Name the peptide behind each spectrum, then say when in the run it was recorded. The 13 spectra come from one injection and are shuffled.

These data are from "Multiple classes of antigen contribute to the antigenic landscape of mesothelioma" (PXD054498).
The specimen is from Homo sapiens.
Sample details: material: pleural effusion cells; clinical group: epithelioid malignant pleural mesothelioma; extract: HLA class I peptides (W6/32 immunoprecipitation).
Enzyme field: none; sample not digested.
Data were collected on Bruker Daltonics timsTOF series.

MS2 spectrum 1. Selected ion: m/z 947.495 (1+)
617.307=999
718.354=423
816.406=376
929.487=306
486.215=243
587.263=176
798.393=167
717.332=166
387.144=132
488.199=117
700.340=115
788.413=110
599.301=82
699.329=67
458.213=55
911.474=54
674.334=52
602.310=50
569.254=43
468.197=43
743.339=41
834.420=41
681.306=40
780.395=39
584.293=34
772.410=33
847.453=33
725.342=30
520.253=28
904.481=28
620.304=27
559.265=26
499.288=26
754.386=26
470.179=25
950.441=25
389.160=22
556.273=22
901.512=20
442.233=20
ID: TKTPSSDVL
Reliability: secure
Peak annotations:
y_5	520.25
y_6	617.31
y_7	718.35
b_6	602.31
b_7	717.33
b_8	816.41
y_6-H2O	599.30
y_7-H2O	700.34
b_6-H2O	584.29
b_7-H2O	699.33
b_8-H2O	798.39
a_8	788.41
precursor-H2O	929.49
internal-PSSD	387.14
internal-SSDV	389.16
internal-PSSDV	486.22
RT (min): 14.1

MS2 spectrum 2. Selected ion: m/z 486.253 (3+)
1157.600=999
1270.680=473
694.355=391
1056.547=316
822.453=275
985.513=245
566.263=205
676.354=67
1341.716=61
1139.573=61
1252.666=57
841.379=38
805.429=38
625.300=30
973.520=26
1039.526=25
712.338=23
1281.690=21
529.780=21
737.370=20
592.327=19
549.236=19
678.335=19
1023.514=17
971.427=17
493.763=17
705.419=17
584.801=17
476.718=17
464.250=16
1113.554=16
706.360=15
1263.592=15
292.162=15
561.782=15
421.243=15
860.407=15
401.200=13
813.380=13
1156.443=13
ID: DAITAYKKYNNR
Reliability: secure
Peak annotations:
y_4	566.26
y_5	694.36
y_6	822.45
y_7	985.51
y_8	1056.55
y_9	1157.60
y_10	1270.68
y_11	1341.72
b_4	401.20
b_10++	584.80
y_4-NH3	549.24
y_6-NH3	805.43
y_8-NH3	1039.53
y_10-H2O	1252.67
internal-YK	292.16
internal-TAYK	464.25
RT (min): 10.5

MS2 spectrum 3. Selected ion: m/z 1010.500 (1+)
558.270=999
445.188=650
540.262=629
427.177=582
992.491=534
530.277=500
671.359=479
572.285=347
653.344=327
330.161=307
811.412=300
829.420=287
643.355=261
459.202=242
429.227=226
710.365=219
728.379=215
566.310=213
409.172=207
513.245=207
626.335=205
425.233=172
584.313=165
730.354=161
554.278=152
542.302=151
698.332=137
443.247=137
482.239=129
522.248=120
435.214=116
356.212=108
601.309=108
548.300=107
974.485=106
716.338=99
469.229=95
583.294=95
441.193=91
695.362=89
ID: EVSELLGTY
Reliability: secure
Peak annotations:
y_5	566.31
y_6	695.36
b_4	445.19
b_5	558.27
b_6	671.36
b_7	728.38
b_8	829.42
y_4-H2O	435.21
y_5-H2O	548.30
b_4-H2O	427.18
b_5-H2O	540.26
b_6-H2O	653.34
b_7-H2O	710.37
b_8-H2O	811.41
a_5	530.28
a_6	643.36
precursor-H2O	992.49
internal-SEL	330.16
internal-ELL	356.21
internal-VSEL	429.23
internal-SELL	443.25
RT (min): 36.6

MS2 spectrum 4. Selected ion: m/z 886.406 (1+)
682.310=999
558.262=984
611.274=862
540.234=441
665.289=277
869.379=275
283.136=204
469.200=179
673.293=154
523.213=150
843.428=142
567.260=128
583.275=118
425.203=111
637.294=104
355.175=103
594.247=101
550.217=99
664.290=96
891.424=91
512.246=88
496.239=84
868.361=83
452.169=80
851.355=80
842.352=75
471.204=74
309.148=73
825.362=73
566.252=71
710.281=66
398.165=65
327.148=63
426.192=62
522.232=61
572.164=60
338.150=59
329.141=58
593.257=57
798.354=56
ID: AAADPNAAW
Reliability: secure
Peak annotations:
y_5	558.26
y_6	673.29
b_4	329.14
b_5	426.19
b_6	540.23
b_7	611.27
b_8	682.31
y_8-NH3	798.35
b_6-H2O	522.23
b_6-NH3	523.21
b_7-H2O	593.26
b_7-NH3	594.25
b_8-H2O	664.29
b_8-NH3	665.29
a_6	512.25
a_7	583.28
precursor-NH3	869.38
internal-PNA	283.14
internal-ADPN	398.17
RT (min): 19.4

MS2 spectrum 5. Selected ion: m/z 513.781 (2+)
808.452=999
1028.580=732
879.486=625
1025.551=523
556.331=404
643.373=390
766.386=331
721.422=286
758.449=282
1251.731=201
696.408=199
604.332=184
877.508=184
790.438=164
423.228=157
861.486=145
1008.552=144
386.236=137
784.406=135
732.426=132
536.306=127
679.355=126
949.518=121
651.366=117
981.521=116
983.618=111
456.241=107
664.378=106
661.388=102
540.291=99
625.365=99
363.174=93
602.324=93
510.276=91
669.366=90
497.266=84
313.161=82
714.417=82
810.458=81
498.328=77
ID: FASGKIKEF
Reliability: secure
Peak annotations:
y_3	423.23
y_4	536.31
y_5	664.38
y_6	721.42
y_7	808.45
y_8	879.49
b_4	363.17
b_6	604.33
b_7	732.43
b_8	861.49
y_7-H2O	790.44
b_7-H2O	714.42
internal-SGKI	386.24
RT (min): 17.0

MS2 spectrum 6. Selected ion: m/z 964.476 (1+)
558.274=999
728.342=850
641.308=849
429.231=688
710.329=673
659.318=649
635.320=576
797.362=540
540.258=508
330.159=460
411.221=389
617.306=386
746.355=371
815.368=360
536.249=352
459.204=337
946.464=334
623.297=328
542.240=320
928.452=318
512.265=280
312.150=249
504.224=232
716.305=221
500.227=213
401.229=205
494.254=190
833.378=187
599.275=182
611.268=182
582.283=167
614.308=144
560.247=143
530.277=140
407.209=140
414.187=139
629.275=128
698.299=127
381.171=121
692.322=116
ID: ETVVETSSL
Reliability: secure
Peak annotations:
y_4	407.21
y_5	536.25
y_6	635.32
b_3	330.16
b_4	429.23
b_5	558.27
b_6	659.32
b_7	746.36
b_8	833.38
y_6-H2O	617.31
b_4-H2O	411.22
b_5-H2O	540.26
b_6-H2O	641.31
b_7-H2O	728.34
b_8-H2O	815.37
a_4	401.23
a_5	530.28
precursor-H2O	946.46
RT (min): 22.2

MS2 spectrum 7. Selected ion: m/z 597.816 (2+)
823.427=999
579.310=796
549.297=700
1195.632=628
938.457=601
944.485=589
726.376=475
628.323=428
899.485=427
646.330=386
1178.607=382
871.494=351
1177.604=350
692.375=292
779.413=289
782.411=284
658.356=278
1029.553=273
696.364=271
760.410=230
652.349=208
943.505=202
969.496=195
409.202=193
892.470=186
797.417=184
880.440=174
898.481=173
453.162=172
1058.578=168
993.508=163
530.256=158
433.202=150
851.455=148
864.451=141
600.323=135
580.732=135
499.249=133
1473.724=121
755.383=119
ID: HIFTFPKASF
Reliability: secure
Peak annotations:
y_5	549.30
y_6	696.36
y_7	797.42
y_8	944.49
b_4	499.25
b_5	646.33
b_7	871.49
b_9	1029.55
y_7-H2O	779.41
b_5-H2O	628.32
Likely interfering peptide: EEDPFGLDKF/2 at m/z 598.78, with y_3 409.20, y_5 579.31, y_6 726.38, y_7 823.43, y_8 938.46
RT (min): 42.5

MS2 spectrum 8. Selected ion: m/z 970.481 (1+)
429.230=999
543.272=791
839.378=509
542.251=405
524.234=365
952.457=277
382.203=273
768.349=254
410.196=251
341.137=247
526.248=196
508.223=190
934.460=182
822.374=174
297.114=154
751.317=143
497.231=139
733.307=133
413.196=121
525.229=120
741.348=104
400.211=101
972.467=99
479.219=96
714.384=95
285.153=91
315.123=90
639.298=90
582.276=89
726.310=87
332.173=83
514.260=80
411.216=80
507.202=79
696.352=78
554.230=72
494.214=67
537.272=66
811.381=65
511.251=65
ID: EQGINPEAL
Reliability: secure
Peak annotations:
y_3	332.17
y_4	429.23
y_5	543.27
b_3	315.12
b_5	542.25
b_6	639.30
b_7	768.35
b_8	839.38
y_4-H2O	411.22
y_5-NH3	526.25
y_7-NH3	696.35
b_4-H2O	410.20
b_5-H2O	524.23
b_5-NH3	525.23
b_7-NH3	751.32
b_8-NH3	822.37
a_5	514.26
a_8	811.38
precursor-H2O	952.46
internal-GIN	285.15
internal-NPE	341.14
internal-GINP	382.20
RT (min): 26.6

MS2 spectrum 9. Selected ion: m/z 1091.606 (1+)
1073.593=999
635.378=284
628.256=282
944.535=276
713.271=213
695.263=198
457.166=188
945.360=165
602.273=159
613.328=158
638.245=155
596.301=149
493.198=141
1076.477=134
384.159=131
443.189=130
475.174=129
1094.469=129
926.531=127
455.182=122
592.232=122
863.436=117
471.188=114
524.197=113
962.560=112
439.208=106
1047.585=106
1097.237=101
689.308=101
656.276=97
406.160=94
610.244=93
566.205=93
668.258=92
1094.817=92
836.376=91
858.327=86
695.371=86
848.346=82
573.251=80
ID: EVVERVLTF
Reliability: secure
Peak annotations:
y_5	635.38
y_8	962.56
b_5	613.33
b_8	926.53
y_8-H2O	944.54
b_4-H2O	439.21
b_5-NH3	596.30
b_6-NH3	695.37
precursor-H2O	1073.59
RT (min): 37.5

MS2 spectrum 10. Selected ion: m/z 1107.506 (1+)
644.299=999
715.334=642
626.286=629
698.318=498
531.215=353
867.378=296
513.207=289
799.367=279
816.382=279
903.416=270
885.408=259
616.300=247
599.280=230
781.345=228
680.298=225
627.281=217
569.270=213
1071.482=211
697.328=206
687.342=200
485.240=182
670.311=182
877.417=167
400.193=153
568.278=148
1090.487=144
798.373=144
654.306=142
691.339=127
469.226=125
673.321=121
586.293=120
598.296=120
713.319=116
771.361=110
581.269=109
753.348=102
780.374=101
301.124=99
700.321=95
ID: ETWNLATSW
Reliability: secure
Peak annotations:
y_6	691.34
y_7	877.42
b_4	531.22
b_5	644.30
b_6	715.33
b_7	816.38
b_8	903.42
y_6-H2O	673.32
b_4-H2O	513.21
b_5-H2O	626.29
b_5-NH3	627.28
b_6-H2O	697.33
b_6-NH3	698.32
b_7-H2O	798.37
b_7-NH3	799.37
b_8-H2O	885.41
a_5	616.30
a_6	687.34
precursor-NH3	1090.49
internal-WN	301.12
internal-WNLA	485.24
RT (min): 49.3

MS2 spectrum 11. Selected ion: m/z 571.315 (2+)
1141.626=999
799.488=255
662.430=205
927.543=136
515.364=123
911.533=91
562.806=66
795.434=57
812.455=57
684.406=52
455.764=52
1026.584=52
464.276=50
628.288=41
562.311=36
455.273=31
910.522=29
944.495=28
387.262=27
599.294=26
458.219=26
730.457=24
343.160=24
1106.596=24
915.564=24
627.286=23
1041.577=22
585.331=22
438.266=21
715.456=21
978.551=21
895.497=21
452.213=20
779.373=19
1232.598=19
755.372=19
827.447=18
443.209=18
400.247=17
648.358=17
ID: DVQHFKVLR
Reliability: probable
Peak annotations:
y_3	387.26
y_4	515.36
y_5	662.43
y_6	799.49
y_6++	400.25
y_7	927.54
y_7++	464.28
b_3	343.16
b_5	627.29
b_6	755.37
y_7-NH3	910.52
y_7-NH3++	455.76
a_5	599.29
precursor-H2O++	562.31
precursor-NH3++	562.81
precursor	1141.63
RT (min): 16.8

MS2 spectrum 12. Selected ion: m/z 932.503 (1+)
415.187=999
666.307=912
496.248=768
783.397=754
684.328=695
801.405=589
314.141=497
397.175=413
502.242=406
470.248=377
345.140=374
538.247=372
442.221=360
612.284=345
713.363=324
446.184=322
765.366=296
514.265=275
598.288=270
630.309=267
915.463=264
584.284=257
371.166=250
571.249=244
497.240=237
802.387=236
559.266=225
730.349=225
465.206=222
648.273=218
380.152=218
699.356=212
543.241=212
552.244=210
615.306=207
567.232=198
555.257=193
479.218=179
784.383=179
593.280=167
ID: NQATVTSVL
Reliability: secure
Peak annotations:
b_3	314.14
b_4	415.19
b_5	514.27
b_6	615.31
b_8	801.41
b_4-H2O	397.18
b_5-H2O	496.25
b_5-NH3	497.24
b_6-NH3	598.29
b_7-H2O	684.33
b_8-H2O	783.40
b_8-NH3	784.38
precursor-NH3	915.46
RT (min): 28.3

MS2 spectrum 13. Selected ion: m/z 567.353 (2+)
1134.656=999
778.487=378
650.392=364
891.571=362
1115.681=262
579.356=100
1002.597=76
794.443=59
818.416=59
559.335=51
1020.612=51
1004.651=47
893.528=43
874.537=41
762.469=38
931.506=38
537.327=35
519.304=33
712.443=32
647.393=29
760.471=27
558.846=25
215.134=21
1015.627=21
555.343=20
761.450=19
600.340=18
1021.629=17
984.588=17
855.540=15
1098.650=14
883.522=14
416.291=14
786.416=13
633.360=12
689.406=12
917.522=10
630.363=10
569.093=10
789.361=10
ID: EIIKAYRKL
Reliability: secure
Peak annotations:
y_3	416.29
y_4	579.36
y_5	650.39
y_6	778.49
y_7	891.57
y_8	1004.65
b_5	555.34
b_8	1002.60
y_5-NH3	633.36
y_6-NH3	761.45
b_5-H2O	537.33
b_8-H2O	984.59
a_2	215.13
precursor-NH3++	558.85
internal-KAYR	519.30
RT (min): 16.0